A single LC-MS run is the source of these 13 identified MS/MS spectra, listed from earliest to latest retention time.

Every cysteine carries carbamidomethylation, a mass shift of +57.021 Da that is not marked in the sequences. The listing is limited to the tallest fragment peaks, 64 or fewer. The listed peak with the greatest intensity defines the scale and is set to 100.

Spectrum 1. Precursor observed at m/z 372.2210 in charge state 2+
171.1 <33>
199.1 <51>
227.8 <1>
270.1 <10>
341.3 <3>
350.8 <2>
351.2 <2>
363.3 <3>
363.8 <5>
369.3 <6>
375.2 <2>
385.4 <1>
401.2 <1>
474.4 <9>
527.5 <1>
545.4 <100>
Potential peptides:
  VVAVGNGK (0.90)
Monoisotopic mass: 742.4337 Da
Neutral mass: 742.427 Da
Peak labels: 545.4 -> y(6); 199.1 -> b(2); 171.1 -> a(2); 270.1 -> b(3); 474.4 -> y(5); 369.3 -> b(4); 341.3 -> a(4); 363.3 -> prec-H2O 2+

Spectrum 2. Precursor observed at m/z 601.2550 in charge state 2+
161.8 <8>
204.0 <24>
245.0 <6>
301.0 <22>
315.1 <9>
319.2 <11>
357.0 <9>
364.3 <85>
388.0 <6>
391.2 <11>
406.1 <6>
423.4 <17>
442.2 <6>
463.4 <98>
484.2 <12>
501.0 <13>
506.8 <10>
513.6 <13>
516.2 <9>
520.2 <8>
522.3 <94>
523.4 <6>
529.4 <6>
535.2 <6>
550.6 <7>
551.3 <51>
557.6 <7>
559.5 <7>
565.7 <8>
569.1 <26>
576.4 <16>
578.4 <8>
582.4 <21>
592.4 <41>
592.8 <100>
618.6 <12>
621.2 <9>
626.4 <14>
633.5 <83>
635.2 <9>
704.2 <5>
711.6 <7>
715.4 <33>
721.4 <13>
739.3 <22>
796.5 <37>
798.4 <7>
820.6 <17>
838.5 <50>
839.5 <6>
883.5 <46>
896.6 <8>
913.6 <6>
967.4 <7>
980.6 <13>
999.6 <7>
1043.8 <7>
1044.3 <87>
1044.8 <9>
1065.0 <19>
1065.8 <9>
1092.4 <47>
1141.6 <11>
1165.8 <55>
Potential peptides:
  ASCSYGLVCGK (0.99)
Monoisotopic mass: 1200.5267 Da
Neutral mass: 1200.495 Da
Peak labels: 463.4 -> y(4); 522.3 -> y(9) 2+; 364.3 -> y(3); 633.5 -> y(6); 551.3 -> b(5)-H2O; 838.5 -> b(8); 883.5 -> y(8); 592.4 -> prec-H2O 2+; 796.5 -> y(7); 569.1 -> b(5); 204.0 -> y(2); 301.0 -> b(3)-H2O; 739.3 -> b(7); 820.6 -> b(8)-H2O; 576.4 -> y(5); 626.4 -> b(6); 980.6 -> b(9)-H2O; 721.4 -> b(7)-H2O; 319.2 -> b(3); 559.5 -> y(5)-NH3; 406.1 -> b(4); 839.5 -> b(8) isotope; 442.2 -> y(8) 2+

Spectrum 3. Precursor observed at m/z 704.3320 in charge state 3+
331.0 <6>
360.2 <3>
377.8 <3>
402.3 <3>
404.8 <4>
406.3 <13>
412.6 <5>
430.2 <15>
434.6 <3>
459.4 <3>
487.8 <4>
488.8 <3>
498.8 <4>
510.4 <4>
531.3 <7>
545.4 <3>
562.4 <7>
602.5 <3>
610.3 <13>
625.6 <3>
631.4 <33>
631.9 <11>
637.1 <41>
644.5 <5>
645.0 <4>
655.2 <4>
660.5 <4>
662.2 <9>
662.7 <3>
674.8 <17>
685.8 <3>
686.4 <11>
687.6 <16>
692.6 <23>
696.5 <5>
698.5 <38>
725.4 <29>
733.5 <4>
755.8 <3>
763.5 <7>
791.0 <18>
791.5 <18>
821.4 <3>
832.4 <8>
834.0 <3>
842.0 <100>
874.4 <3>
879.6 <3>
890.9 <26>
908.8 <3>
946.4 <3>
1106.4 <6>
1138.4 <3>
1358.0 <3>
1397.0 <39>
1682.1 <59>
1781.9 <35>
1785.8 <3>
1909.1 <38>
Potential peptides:
  SDQVTMTEMNYGPDRPAAK (0.99)
Monoisotopic mass: 2109.9459 Da
Neutral mass: 2109.974 Da
Peak labels: 1682.1 -> y(15); 637.1 -> y(17) 3+; 698.5 -> prec-H2O 3+; 1909.1 -> y(17); 631.4 -> y(17)-H2O 3+; 725.4 -> y(13) 2+; 890.9 -> y(16) 2+; 791.0 -> y(14) 2+; 674.8 -> y(12) 2+; 430.2 -> b(4); 610.3 -> y(11) 2+; 406.3 -> y(8) 2+; 662.2 -> b(6); 832.4 -> y(15)-H2O 2+; 763.5 -> b(7); 531.3 -> b(5); 644.5 -> b(6)-H2O; 487.8 -> y(9) 2+; 402.3 -> a(4); 874.4 -> b(8)-H2O; 377.8 -> y(7) 2+

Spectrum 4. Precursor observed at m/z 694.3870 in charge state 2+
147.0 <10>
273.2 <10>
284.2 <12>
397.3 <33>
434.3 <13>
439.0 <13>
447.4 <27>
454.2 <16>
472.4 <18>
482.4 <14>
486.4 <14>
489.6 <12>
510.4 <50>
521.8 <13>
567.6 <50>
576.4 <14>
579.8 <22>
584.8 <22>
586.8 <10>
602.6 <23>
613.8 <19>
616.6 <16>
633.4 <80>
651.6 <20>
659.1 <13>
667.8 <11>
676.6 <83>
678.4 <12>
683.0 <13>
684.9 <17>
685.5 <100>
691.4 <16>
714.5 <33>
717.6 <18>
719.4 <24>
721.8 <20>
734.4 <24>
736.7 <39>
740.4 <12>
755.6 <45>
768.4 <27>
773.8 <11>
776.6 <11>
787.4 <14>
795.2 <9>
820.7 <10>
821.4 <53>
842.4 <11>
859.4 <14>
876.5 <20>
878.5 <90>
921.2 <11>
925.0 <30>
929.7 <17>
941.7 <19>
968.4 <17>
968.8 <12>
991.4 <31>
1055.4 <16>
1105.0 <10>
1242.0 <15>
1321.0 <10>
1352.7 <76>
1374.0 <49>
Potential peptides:
  IAVLLGSTGENDAK (0.99)
Monoisotopic mass: 1386.7355 Da
Neutral mass: 1386.759 Da
Peak labels: 685.5 -> prec-H2O 2+; 878.5 -> y(9); 633.4 -> y(6); 821.4 -> y(8); 510.4 -> b(5); 567.6 -> b(6); 755.6 -> b(8); 397.3 -> b(4); 991.4 -> y(10); 447.4 -> y(4); 734.4 -> y(7); 602.6 -> y(12) 2+; 941.7 -> b(10); 482.4 -> a(5); 576.4 -> y(5); 284.2 -> b(3)

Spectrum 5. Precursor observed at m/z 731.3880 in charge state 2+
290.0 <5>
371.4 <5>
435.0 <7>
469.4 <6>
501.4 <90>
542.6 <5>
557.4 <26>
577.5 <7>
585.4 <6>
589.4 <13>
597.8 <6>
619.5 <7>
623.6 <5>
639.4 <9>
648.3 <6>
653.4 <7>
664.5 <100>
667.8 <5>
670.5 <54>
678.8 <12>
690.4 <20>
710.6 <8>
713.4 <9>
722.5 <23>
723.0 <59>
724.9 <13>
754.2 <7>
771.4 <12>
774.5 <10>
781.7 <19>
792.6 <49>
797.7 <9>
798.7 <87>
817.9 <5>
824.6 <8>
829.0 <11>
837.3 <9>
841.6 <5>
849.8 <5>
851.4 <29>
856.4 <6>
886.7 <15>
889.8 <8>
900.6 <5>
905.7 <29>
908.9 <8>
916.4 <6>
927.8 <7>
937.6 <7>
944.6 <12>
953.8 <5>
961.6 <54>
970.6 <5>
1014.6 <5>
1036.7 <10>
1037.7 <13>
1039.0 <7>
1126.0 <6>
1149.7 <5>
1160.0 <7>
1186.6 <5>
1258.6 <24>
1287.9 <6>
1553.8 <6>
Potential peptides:
  IAQIMIQYPQTR (0.99)
Monoisotopic mass: 1460.7810 Da
Neutral mass: 1460.761 Da
Peak labels: 664.5 -> y(5); 501.4 -> y(4); 798.7 -> b(7); 670.5 -> b(6); 961.6 -> b(8); 792.6 -> y(6); 905.7 -> y(7); 557.4 -> b(5); 722.5 -> prec-H2O 2+; 781.7 -> b(7)-NH3; 944.6 -> b(8)-NH3; 1036.7 -> y(8); 774.5 -> y(6)-H2O; 639.4 -> y(10) 2+; 653.4 -> b(6)-NH3; 1287.9 -> b(11); 1149.7 -> y(9)

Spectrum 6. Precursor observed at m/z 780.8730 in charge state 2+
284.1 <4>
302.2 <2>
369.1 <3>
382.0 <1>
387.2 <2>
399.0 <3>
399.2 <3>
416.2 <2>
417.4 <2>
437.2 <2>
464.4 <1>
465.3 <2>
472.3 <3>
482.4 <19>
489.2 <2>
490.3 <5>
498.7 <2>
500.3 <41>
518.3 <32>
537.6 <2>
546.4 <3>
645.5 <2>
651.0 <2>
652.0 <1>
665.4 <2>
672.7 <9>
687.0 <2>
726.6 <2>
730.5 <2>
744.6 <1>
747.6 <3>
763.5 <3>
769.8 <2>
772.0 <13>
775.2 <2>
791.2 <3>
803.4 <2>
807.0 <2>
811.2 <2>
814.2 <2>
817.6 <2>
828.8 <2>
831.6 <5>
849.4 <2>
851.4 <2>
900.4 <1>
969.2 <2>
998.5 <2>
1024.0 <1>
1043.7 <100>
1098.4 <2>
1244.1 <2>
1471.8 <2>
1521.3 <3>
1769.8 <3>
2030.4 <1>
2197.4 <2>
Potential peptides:
  TDTSIPDSVVEELR (0.99)
Monoisotopic mass: 1559.7679 Da
Neutral mass: 1559.731 Da
Peak labels: 1043.7 -> y(9); 500.3 -> b(5)-H2O; 518.3 -> b(5); 772.0 -> prec-H2O 2+; 672.7 -> y(12) 2+; 490.3 -> a(5); 831.6 -> y(7); 399.2 -> y(3)-H2O; 546.4 -> y(4); 645.5 -> y(5); 998.5 -> b(10)-NH3; 417.4 -> y(3); 387.2 -> b(4)-H2O; 744.6 -> y(6)

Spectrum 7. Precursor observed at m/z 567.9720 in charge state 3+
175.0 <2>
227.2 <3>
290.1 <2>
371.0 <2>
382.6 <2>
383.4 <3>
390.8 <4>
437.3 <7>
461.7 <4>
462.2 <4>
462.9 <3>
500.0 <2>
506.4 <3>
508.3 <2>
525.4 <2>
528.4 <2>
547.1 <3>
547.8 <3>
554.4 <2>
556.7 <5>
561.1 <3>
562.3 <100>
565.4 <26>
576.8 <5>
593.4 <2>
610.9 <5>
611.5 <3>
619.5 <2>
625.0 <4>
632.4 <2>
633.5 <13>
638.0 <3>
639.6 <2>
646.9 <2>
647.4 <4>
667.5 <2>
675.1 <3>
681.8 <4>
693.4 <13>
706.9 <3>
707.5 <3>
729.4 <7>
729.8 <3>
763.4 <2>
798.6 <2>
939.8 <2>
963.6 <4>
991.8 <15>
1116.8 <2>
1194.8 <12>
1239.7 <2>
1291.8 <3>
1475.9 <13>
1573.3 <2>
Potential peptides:
  ILIAAQGLGTAQGAFDR (0.99)
Monoisotopic mass: 1700.9210 Da
Neutral mass: 1700.894 Da
Peak labels: 562.3 -> prec-H2O 3+; 565.4 -> y(5); 991.8 -> b(11)-H2O; 633.5 -> b(14) 2+; 693.4 -> y(6); 1475.9 -> y(15); 1194.8 -> b(13); 437.3 -> y(3); 610.9 -> y(12) 2+; 461.7 -> y(9) 2+; 390.8 -> b(8) 2+; 547.1 -> y(11) 2+; 227.2 -> b(2); 1291.8 -> y(13); 667.5 -> b(7); 508.3 -> y(4)

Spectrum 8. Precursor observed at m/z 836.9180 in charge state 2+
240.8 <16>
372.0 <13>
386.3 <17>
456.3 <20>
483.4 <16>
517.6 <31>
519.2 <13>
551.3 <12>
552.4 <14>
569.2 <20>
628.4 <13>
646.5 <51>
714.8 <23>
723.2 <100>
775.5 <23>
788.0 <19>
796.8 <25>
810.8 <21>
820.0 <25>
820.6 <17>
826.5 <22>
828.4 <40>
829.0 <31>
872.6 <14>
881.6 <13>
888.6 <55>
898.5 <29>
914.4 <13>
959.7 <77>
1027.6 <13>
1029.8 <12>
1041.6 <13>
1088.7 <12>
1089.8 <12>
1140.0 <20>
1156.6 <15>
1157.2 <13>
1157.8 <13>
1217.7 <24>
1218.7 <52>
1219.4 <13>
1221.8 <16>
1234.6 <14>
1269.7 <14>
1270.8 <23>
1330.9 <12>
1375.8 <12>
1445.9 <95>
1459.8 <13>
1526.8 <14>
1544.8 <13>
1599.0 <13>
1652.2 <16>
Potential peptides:
  VENIEEALEELKEK (0.99)
Monoisotopic mass: 1671.8567 Da
Neutral mass: 1671.821 Da
Peak labels: 723.2 -> y(12) 2+; 959.7 -> y(8); 888.6 -> y(7); 646.5 -> y(5); 828.4 -> prec-H2O 2+; 517.6 -> y(4); 898.5 -> b(8); 1217.7 -> y(10); 775.5 -> y(6); 456.3 -> b(4); 1156.6 -> b(10); 1526.8 -> b(13); 1269.7 -> b(11); 1027.6 -> b(9); 881.6 -> b(8)-NH3; 1088.7 -> y(9); 1330.9 -> y(11)

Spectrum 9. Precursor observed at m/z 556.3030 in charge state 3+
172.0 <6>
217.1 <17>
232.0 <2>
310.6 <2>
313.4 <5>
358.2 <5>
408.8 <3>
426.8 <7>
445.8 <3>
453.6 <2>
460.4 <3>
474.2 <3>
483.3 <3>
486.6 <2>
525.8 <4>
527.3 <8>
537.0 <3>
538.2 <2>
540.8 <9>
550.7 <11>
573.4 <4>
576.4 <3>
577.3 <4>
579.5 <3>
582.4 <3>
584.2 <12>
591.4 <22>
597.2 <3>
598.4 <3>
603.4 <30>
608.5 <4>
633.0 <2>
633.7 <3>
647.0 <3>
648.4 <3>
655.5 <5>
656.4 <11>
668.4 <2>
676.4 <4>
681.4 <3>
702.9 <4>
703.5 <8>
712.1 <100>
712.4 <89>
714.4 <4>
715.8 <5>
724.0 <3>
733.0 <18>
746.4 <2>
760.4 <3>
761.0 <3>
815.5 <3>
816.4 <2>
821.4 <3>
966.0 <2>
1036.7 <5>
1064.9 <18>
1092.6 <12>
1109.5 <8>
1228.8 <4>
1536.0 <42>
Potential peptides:
  MILKPGPDLVGNVWK (0.99)
Monoisotopic mass: 1665.9276 Da
Neutral mass: 1665.887 Da
Peak labels: 712.1 -> y(13) 2+; 1536.0 -> y(14); 603.4 -> y(5); 591.4 -> y(11) 2+; 1064.9 -> b(10); 217.1 -> a(2) or y(3) 2+; 550.7 -> prec-H2O 3+; 426.8 -> b(8) 2+; 655.5 -> y(12) 2+; 358.2 -> b(3); 761.0 -> b(14) 2+; 483.3 -> b(9) 2+; 815.5 -> y(7); 486.6 -> b(4)

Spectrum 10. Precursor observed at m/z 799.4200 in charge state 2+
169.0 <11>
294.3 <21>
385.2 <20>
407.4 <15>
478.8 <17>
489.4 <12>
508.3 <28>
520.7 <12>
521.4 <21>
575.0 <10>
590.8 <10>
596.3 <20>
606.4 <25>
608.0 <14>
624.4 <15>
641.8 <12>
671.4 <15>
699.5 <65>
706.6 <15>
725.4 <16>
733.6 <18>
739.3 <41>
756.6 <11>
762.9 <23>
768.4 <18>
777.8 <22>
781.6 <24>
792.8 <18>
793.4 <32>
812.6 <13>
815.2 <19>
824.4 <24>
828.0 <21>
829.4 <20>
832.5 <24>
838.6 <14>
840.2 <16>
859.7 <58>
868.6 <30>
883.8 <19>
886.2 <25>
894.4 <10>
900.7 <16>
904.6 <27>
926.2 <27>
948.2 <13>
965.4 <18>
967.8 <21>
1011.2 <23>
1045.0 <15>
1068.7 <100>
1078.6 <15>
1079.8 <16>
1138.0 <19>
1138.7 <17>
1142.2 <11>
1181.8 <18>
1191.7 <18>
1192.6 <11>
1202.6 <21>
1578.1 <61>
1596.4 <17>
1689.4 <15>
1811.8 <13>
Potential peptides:
  LSMEYDPEILIFK (0.99)
Monoisotopic mass: 1596.8109 Da
Neutral mass: 1596.825 Da
Peak labels: 699.5 -> y(11) 2+; 859.7 -> y(7); 739.3 -> b(6); 606.4 -> b(5)-H2O; 294.3 -> y(2); 596.3 -> a(5); 1191.7 -> b(10); 965.4 -> b(8); 407.4 -> y(3); 1078.6 -> b(9); 624.4 -> b(5); 520.7 -> y(4); 1192.6 -> b(10) isotope

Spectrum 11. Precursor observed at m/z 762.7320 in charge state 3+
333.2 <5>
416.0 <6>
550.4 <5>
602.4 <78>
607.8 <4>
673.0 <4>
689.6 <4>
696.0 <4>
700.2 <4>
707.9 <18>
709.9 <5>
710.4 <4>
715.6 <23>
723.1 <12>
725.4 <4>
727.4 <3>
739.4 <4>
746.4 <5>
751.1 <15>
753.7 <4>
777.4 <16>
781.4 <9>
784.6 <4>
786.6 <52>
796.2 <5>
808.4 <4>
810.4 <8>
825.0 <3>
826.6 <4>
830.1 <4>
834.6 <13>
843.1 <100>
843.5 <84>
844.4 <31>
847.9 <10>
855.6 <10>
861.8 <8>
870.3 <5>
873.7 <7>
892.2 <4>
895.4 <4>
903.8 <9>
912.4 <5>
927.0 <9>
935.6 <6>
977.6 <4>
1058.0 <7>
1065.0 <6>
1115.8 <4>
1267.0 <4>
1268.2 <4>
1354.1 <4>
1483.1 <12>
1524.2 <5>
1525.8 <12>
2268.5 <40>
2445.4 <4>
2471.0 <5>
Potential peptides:
  LYRPFSPEYLFSAIPATASR (0.90)
Monoisotopic mass: 2285.1845 Da
Neutral mass: 2285.174 Da
Peak labels: 843.1 -> b(14) 2+; 602.4 -> y(6); 786.6 -> y(8); 715.6 -> y(7); 777.4 -> b(13)-H2O 2+; 751.1 -> b(12) 2+; 855.6 -> y(9)-H2O; 927.0 -> b(16) 2+; 861.8 -> b(7); 873.7 -> y(9); 870.3 -> y(16)-H2O 2+; 746.4 -> b(6)-H2O; 333.2 -> y(3); 1115.8 -> y(11)-H2O; 977.6 -> b(17) 2+; 725.4 -> y(19) 3+; 1267.0 -> b(10); 1268.2 -> b(10) isotope

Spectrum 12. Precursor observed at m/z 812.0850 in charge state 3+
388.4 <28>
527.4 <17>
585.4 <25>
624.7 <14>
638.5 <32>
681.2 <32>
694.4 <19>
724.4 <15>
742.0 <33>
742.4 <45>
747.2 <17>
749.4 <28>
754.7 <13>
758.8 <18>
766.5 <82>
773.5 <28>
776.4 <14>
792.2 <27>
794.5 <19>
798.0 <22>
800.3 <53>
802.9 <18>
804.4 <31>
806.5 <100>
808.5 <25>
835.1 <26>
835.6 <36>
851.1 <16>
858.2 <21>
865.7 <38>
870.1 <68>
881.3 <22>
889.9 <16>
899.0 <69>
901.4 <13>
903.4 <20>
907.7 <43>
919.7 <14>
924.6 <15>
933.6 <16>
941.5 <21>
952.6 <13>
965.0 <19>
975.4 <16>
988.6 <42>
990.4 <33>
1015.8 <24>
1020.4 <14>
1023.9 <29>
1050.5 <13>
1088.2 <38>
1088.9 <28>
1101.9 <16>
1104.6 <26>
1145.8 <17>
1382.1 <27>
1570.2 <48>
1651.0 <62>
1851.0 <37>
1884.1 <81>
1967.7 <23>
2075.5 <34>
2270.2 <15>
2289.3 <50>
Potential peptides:
  NLLQDLLDNKVDTSVQSYQLK (0.90)
Monoisotopic mass: 2433.2751 Da
Neutral mass: 2433.233 Da
Peak labels: 806.5 -> prec-H2O 3+; 766.5 -> y(6); 1884.1 -> b(17); 899.0 -> b(16) 2+; 1088.2 -> b(19) 2+; 865.7 -> y(7); 1851.0 -> y(16); 742.0 -> b(13) 2+; 638.5 -> y(5); 1023.9 -> b(18) 2+; 388.4 -> y(3); 749.4 -> y(6)-NH3; 835.1 -> b(15) 2+; 527.4 -> y(9) 2+; 933.6 -> b(17)-H2O 2+; 2270.2 -> b(20)-H2O; 952.6 -> y(8)

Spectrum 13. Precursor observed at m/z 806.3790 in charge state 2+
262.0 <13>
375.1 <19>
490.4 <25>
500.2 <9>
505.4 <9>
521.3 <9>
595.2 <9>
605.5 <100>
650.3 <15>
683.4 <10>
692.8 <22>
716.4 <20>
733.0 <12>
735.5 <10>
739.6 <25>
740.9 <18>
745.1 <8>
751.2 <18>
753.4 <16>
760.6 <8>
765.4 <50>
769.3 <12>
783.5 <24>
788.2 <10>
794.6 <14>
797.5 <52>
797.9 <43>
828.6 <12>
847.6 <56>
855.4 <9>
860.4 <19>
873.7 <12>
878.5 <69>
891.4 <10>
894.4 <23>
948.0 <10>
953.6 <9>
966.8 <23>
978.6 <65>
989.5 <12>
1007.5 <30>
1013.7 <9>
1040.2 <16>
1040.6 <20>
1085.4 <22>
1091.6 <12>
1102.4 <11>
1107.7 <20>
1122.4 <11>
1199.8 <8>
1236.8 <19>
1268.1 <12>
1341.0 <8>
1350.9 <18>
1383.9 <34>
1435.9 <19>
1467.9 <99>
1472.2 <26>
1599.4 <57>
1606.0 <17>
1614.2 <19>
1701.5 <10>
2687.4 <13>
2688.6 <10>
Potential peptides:
  IDFEEMIEDDLSR (0.99)
Monoisotopic mass: 1610.7134 Da
Neutral mass: 1610.743 Da
Peak labels: 605.5 -> y(5); 878.5 -> b(7); 978.6 -> y(8); 847.6 -> y(7); 797.5 -> prec-H2O 2+; 765.4 -> b(6); 1383.9 -> y(11); 1007.5 -> b(8); 490.4 -> y(4); 716.4 -> y(6)-H2O; 1107.7 -> y(9); 375.1 -> y(3); 860.4 -> b(7)-H2O; 1236.8 -> y(10); 1350.9 -> b(11); 262.0 -> y(2); 989.5 -> b(8)-H2O; 1122.4 -> b(9); 683.4 -> y(11)-H2O 2+; 505.4 -> b(4)

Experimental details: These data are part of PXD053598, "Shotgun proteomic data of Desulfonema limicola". Taxon: Desulfonema limicola str. Jadebusen. Sample details: strain: Jadebusen; material: cells; extract: whole-cell urea/thiourea lysate, tryptic in-solution digest (shotgun). The digesting enzyme was trypsin. The mass spectrometer used for acquisition was Bruker Daltonics amaZon series. Fragments were measured at unit resolution, so match them within 0.5 m/z.